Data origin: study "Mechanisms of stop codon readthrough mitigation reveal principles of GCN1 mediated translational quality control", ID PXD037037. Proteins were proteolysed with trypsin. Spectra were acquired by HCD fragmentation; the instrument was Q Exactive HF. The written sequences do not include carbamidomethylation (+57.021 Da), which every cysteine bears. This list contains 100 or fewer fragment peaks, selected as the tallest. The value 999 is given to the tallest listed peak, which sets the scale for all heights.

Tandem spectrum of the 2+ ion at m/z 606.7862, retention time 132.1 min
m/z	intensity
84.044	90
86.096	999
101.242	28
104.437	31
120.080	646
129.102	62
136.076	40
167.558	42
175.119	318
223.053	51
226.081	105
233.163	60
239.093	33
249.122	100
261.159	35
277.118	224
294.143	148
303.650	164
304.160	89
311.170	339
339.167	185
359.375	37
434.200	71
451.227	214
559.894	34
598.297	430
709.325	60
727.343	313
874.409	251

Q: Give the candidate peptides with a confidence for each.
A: [Gln->pyro-Glu]-QNIFEFFER, 0.99

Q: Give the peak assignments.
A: 175.119 -> y1, 304.160 -> y2, 451.227 -> y3, 598.297 -> y4, 727.343 -> y5, 874.409 -> y6, 226.081 -> b2, 339.167 -> b3, 434.200 -> y3-NH3, 709.325 -> y5-H2O, 84.044 -> a1, 311.170 -> a3, 233.163 -> IF-CO internal, 249.122 -> FE-CO internal, 261.159 -> IF internal, 277.118 -> FE internal, 86.096 -> imm(L/I), 120.080 -> imm(F)

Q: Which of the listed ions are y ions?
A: y1, y2, y3, y4, y5 and y6.

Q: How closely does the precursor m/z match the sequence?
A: m/z calculated: 606.7878. Resulting error: -2.7 ppm.